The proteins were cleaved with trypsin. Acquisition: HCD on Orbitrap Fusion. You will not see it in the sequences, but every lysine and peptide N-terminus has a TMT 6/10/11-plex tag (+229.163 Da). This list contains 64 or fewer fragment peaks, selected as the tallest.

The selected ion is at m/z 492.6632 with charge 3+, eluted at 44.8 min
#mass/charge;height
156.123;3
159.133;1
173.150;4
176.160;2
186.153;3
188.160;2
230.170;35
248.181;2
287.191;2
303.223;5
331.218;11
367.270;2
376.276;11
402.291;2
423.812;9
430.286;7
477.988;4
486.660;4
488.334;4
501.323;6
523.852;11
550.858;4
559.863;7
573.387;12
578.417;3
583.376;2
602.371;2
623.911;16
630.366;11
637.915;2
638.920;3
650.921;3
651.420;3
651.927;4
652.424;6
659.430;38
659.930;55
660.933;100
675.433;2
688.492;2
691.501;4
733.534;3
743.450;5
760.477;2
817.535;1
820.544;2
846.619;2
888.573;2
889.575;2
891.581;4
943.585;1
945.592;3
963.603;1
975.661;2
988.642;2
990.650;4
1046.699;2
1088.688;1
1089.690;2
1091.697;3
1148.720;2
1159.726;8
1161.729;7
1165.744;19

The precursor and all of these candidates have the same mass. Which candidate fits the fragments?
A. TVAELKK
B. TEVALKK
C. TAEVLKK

A, that is, TVAELKK. Matched b and y ion counts: 16 for A, 10 for B and 10 for C.

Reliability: 0.99
Ions assigned: 230.170 [whole tag], 573.387 [y6²⁺], 376.276 [y1], 630.366 [b4], 523.852 [y5²⁺], 331.218 [b1], 423.812 [y3²⁺], 430.286 [b2], 501.323 [b3], 743.450 [b5], 303.223 [a1], 550.858 [b6²⁺], 488.334 [y4²⁺], 486.660 [precursor-H2O³⁺], 733.534 [y2], 402.291 [a2], 846.619 [y3], 602.371 [a4], 1046.699 [y5], 975.661 [y4], 367.270 [y2²⁺]